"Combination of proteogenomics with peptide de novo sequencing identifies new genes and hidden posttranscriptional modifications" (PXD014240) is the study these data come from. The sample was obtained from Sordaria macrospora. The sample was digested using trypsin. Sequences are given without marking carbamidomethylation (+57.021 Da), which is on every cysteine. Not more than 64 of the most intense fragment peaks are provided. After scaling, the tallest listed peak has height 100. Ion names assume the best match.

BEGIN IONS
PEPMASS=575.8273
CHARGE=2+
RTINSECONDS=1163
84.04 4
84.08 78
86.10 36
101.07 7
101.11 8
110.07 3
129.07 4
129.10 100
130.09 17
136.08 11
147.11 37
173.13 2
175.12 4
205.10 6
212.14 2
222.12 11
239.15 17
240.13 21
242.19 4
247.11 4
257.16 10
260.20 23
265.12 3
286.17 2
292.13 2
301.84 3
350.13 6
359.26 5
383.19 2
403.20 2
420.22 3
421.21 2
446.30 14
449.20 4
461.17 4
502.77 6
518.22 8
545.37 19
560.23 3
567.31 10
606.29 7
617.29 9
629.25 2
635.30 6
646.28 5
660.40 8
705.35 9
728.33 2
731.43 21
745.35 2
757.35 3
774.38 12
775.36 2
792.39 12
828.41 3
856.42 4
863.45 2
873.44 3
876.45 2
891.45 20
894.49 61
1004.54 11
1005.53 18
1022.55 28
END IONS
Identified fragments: 147.11 = y1 | 260.20 = y2 | 359.26 = y3 | 446.30 = y4 | 545.37 = y5 | 660.40 = y6 | 731.43 = y7 | 894.49 = y8 | 1022.55 = y9 | 257.16 = b2 | 420.22 = b3 | 606.29 = b5 | 705.35 = b6 | 792.39 = b7 | 891.45 = b8 | 1004.54 = b9 | 502.77 = b9^2+ | 129.10 = y1-H2O | 130.09 = y1-NH3 | 242.19 = y2-H2O | 1005.53 = y9-NH3 | 239.15 = b2-H2O | 240.13 = b2-NH3 | 403.20 = b3-NH3 | 774.38 = b7-H2O | 775.36 = b7-NH3 | 873.44 = b8-H2O | 101.11 = a1 | 567.31 = p-NH3^2+ | 286.17 = internal VSV | 292.13 = internal QY | 350.13 = internal YAD | 449.20 = internal YADV | 84.04 = Q-NH3 immonium | 84.08 = K-NH3 immonium | 86.10 = L/I immonium | 101.07 = Q immonium | 136.08 = Y immonium
Best hit: KQYADVSVIK
Match confidence: firm, 99%
Modified residues: none; Elemental formula: C52H87N13O16; Calculated mass: 1149.6394 Da; Error: +0.6 ppm; Matched intensity: 87%; Bonds covered: 9 of 9; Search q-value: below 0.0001; Protein match: Histone-lysine N-methyltransferase, H3 lysine-36 specific (SMACR_06682, A0A8S8ZFR8); Protein's organism: Sordaria macrospora; Precursor neutral mass: 1149.640 Da; Stretches of unproven order: none